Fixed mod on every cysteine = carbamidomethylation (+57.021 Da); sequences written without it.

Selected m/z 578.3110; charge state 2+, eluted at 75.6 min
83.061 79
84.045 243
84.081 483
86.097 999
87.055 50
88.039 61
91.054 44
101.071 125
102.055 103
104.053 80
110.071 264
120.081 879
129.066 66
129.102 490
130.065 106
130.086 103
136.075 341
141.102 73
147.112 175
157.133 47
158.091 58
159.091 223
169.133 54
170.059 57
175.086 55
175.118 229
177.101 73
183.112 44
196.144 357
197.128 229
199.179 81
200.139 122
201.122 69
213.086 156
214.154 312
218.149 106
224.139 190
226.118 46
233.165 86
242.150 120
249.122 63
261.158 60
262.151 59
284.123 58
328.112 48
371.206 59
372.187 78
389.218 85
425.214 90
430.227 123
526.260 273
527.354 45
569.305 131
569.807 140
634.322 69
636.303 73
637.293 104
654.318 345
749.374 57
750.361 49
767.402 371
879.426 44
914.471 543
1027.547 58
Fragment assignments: 86.10 imm. L/I | 120.08 imm. F | 914.47 y7 | 767.40 y6 | 654.32 y5 | 136.08 imm. Y | 214.15 a2 | 526.26 y4 | 84.05 imm. Q-NH3 | 175.12 y1 | 224.14 b2-H2O | 569.81 precursor-H2O++ iso1 | 569.31 precursor-H2O++ | 101.07 a1 | 242.15 b2 | 637.29 y5-NH3 | 425.21 y3 | 233.17 internal LF-CO | 389.22 b3 | 372.19 b3-NH3 | 636.30 y5-H2O | 261.16 internal LF | 262.15 y2 | 371.21 b3-H2O | 1027.55 y8 | 158.09 y1-NH3
Proposed sequence: QLFLQTYSR (confidence 99%)
Monoisotopic mass: 1154.6084 Da
Precursor error: -0.8 ppm
Bonds covered: 8 of 8
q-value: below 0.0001
Observed mass: 1154.607 Da

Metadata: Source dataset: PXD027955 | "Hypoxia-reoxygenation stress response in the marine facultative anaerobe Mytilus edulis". The sample was sourced from Mytilus edulis. Conditions of this sample: material: digestive gland mitochondria; extract: phosphoprotein enrichment; treatment: normoxic control. Digestion protease: trypsin. The peptides were measured on Q Exactive.